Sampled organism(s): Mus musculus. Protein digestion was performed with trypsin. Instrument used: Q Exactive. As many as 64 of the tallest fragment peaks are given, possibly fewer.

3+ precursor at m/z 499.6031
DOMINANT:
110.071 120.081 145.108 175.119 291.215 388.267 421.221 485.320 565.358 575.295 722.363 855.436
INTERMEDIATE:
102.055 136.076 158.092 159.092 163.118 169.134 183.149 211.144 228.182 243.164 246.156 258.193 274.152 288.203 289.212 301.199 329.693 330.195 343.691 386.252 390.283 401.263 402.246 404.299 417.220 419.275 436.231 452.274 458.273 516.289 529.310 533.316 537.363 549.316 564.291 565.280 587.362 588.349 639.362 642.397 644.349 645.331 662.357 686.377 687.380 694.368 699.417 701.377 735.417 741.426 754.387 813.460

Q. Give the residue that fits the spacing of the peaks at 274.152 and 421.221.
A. The match is phenylalanine (F): gap 147.069, residue mass 147.068.

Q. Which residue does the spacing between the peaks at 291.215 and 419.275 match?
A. With a residue mass of 128.059, glutamine (Q) matches the gap of 128.060.

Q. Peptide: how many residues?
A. It has 10 residues.

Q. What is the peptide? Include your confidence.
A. (itraq4)-EFPGFLENQK(itraq4)
How sure: 99%
Also possible: none in contention

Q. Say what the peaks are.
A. 291.215 (y_1); 419.275 (y_2); 533.316 (y_3); 662.357 (y_4); 274.152 (b_1); 421.221 (b_2); 575.295 (b_4); 722.363 (b_5); 401.263 (y_2-H2O); 402.246 (y_2-NH3); 516.289 (y_3-NH3); 644.349 (y_4-H2O); 645.331 (y_4-NH3); 246.156 (a_1); 694.368 (a_5); 102.055 (E immonium); 120.081 (F immonium); 145.108 (cleaved tag)

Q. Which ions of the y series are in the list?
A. y1, y2, y3 and y4.

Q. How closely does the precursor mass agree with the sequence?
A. That is an error of -2.7 ppm, since the calculated m/z is 499.6044.